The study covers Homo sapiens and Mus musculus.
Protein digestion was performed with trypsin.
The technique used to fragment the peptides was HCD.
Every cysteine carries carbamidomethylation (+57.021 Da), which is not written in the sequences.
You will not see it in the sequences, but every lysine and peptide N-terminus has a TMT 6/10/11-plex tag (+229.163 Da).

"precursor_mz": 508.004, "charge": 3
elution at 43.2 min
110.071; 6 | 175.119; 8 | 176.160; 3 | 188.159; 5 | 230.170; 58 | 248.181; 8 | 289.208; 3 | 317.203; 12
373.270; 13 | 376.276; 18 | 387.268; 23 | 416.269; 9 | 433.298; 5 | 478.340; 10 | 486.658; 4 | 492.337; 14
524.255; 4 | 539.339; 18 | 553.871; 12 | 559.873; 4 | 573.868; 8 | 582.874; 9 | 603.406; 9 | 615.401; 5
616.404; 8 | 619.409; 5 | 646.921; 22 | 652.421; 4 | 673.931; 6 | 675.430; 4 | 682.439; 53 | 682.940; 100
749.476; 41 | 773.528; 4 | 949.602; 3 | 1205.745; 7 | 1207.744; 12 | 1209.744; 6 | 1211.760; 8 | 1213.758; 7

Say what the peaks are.
y1 at 376.276; y2 at 539.339; y3 at 652.421; y4 at 749.476; y5^2 at 553.871; y6^2 at 603.406; b1 at 317.203; b2 at 416.269; b3 at 773.528; b3^2 at 387.268; b5^2 at 492.337; b6^2 at 573.868; a1 at 289.208; cleaved tag at 230.170

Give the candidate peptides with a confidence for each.
SVKPIYK, confident